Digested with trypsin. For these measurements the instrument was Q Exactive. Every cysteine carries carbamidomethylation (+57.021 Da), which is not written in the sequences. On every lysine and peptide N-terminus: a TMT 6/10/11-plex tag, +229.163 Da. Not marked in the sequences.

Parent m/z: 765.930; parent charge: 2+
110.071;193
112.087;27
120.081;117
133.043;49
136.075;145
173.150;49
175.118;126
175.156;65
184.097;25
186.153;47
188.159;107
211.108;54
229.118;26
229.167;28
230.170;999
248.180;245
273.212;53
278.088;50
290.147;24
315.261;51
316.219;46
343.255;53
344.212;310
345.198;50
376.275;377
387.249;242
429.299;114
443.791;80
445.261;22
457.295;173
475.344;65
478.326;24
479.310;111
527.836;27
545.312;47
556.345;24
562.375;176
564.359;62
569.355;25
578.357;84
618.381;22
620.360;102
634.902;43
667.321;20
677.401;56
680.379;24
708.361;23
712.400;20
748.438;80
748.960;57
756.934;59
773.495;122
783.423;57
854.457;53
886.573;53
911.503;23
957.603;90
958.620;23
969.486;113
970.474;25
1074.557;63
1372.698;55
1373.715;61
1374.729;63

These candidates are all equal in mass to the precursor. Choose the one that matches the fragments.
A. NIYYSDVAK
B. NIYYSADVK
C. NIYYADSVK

The answer is C. Ion matches (b and y): 8 for A, 9 for B and 13 for C.

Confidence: secure, 99%
Assigned peaks:
  136.075 Imm-Y
  230.170 whole tag
  316.219 a1
  344.212 b1
  376.275 y1
  429.299 a2
  457.295 b2
  475.344 y2
  562.375 y3
  620.360 b3
  677.401 y4
  748.438 y5
  783.423 b4
  854.457 b5
  911.503 y6
  969.486 b6
  1074.557 y7